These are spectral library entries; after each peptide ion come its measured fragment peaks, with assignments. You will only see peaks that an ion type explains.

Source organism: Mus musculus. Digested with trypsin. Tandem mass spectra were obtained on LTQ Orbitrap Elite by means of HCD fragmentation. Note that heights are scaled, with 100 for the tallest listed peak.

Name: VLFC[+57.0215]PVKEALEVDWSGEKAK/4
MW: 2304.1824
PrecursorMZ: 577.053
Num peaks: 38
120.081 42 immonium F
129.102 29 y1-H2O
133.043 8 immonium C(cam)
147.113 7 y1
159.092 33 immonium W
169.133 9 internal PV-CO
185.165 100 a2
197.129 6 internal PV
201.123 9 y2-NH3
213.160 36 b2
215.139 9 internal LE-CO
243.134 6 internal LE
280.111 14 internal FC[+57.0215]-CO
308.107 43 internal FC[+57.0215]
325.224 6 internal PVK
346.245 8 y3
394.701 8 y7-NH3^2+
403.214 15 y7^2+
421.191 9 internal LFC[+57.0215]
460.728 10 y8^2+
510.263 15 y9^2+
525.303 6 internal PVKEA
532.309 28 y5
574.784 7 y10^2+
595.984 16 y16^3+
619.341 46 y6
638.385 9 internal PVKEAL
649.327 17 y17^3+
698.350 41 y18^3+
736.047 15 y19^3+
795.412 17 y14^2+
805.420 29 y7
884.463 10 y16-H2O^2+
893.472 97 y16^2+
920.446 41 y8
973.489 14 y17^2+
1019.514 16 y9
1148.553 10 y10
Match probability: 0.99

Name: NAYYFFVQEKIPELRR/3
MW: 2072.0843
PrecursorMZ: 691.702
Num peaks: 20
120.081 18 immonium F
136.076 54 immonium Y
158.092 38 a2
175.119 18 y1
186.087 22 b2
299.140 6 internal YY-CO
327.133 5 internal YY
349.151 30 b3
545.242 5 internal AYYF
584.844 8 y9^2+
634.378 12 y10^2+
670.401 7 y5
707.913 38 y11^2+
772.935 5 y12-NH3^2+
781.446 70 y12^2+
854.465 6 y13-NH3^2+
862.977 100 y13^2+
935.995 5 y14-NH3^2+
944.508 87 y14^2+
980.025 7 y15^2+
Match probability: 0.99

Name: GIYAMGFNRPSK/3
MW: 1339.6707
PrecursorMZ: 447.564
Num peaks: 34
120.081 10 immonium F
129.102 10 y1-H2O
130.086 3 y1-NH3
136.076 75 immonium Y
143.118 100 a2
147.113 5 y1
171.113 12 b2
175.090 12 internal AM-CO
189.069 2 internal MG
203.085 4 internal AM
207.113 39 internal YA-CO
234.123 4 internal FN-CO
235.108 32 internal YA
260.107 3 internal AMG
262.119 2 internal FN
331.198 7 y3
334.176 4 b3
374.709 4 y6^2+
403.220 17 y7^2+
468.740 48 y8^2+
487.297 4 y4
504.258 31 y9^2+
577.281 2 y10-NH3^2+
577.779 2 y10-NH3^2+ 13C
584.315 3 y5-NH3
585.789 32 y10^2+
601.341 15 y5
748.409 10 y6
787.419 3 y7-H2O
788.407 6 y7-NH3
805.430 59 y7
919.445 3 y8-NH3
936.470 32 y8
1007.505 10 y9
Match probability: 0.99